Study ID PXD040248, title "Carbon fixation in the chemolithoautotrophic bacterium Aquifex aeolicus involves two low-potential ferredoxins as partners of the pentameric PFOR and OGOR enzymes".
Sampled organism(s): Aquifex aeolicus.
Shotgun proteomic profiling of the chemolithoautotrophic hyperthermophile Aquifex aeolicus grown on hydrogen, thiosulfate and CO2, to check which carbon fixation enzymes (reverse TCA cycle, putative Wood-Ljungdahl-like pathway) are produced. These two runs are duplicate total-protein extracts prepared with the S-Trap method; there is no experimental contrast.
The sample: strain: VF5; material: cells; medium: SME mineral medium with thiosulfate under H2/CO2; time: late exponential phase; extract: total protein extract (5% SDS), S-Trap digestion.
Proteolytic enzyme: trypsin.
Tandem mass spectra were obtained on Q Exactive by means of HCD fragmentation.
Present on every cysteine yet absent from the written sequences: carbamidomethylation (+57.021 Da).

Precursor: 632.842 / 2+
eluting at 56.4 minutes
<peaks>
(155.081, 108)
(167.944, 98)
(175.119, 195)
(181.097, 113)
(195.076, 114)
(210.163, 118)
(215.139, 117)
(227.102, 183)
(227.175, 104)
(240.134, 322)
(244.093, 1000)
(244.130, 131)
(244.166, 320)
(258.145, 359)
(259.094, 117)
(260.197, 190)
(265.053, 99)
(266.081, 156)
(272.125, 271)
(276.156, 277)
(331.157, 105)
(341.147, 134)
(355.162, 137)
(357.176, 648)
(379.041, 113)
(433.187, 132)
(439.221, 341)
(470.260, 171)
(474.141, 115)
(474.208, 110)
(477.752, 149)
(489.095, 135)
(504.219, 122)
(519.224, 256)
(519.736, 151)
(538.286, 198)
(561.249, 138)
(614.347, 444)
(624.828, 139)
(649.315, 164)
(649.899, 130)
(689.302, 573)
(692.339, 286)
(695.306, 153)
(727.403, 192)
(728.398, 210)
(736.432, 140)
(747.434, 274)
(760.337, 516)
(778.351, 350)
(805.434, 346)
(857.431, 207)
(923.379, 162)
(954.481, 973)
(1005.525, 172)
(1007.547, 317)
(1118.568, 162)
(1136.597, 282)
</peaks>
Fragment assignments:
- y2 +EK, 276.156
- y3 +Y, 439.221
- y4 +V, 538.286
- y6 +VV, 736.432
- y9 +GVD, 1007.547
- y10 +E, 1136.597
- b2 +KE, 258.145
- b7, 727.403
- b10 +VYE, 1118.568
- b2-18, 240.134
Best match: KEGVDVVVYEK (99%)
Formula: C57H93N13O19
Monoisotopic mass: 1263.6711 Da
Residues the ladder does not order: G3-D5